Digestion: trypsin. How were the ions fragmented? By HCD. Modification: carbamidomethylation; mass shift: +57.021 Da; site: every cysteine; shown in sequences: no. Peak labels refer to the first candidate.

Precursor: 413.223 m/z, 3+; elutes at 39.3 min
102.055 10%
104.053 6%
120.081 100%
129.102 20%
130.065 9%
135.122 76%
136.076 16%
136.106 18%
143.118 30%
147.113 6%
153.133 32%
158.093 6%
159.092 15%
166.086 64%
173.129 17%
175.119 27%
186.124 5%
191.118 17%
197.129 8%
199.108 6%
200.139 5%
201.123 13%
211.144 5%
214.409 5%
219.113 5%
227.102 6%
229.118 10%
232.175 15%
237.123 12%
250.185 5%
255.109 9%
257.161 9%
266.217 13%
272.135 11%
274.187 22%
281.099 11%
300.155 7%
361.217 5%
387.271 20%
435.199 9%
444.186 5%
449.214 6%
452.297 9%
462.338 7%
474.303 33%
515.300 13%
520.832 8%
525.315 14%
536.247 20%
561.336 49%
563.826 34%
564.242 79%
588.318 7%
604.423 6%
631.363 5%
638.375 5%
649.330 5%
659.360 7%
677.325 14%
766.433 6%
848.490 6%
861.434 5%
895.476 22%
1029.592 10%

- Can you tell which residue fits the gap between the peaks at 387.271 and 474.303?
  Gap of 87.032 observed, consistent with residue mass 87.032 for serine (S).

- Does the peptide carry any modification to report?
  Nope.

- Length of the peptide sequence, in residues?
  Residues: 10.

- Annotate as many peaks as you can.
  * 175.119 = y1
* 274.187 = y2
* 387.271 = y3
* 474.303 = y4
* 561.336 = y5
* 272.135 = b2
* 435.199 = b3
* 564.242 = b4
* 677.325 = b5
* 158.093 = y1-NH3
* 257.161 = y2-NH3
* 255.109 = b2-NH3
* 536.247 = a4
* 649.330 = a5
* 449.214 = internal-RYE
* 102.055 = Imm-E
* 136.076 = Imm-Y

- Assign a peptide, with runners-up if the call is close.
  DRYEISSLVR (prob. 99%)